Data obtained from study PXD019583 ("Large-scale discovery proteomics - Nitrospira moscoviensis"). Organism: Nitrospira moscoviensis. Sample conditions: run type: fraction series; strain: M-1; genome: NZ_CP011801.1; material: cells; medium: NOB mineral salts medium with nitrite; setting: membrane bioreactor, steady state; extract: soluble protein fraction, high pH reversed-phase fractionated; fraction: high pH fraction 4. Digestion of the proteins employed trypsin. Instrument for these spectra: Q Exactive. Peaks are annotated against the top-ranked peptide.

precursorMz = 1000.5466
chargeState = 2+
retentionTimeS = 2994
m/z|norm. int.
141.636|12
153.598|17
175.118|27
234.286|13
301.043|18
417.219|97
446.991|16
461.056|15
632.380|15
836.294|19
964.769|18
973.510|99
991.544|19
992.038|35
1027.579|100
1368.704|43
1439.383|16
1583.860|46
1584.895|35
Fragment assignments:
175.118 → y1
417.219 → y3
632.380 → b5
973.510 → b8
991.544 → prec-H2O²⁺
992.038 → prec-NH3²⁺
1027.579 → y9
1368.704 → y12
1583.860 → b14
Proposed peptide: AIYKRPEDGIVLIDQNR, 90%
PTMs: none; Chemical formula: C88H146N26O27; Calculated mass: 1999.0851 Da; Error: -3.2 ppm; Intensity explained: 73%; Bonds covered: 4 of 16; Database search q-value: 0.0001; Measured neutral mass: 1999.079 Da; Order not fixed by the main ion series: A1-R5, P6-D8, G9-D14, Q15-N16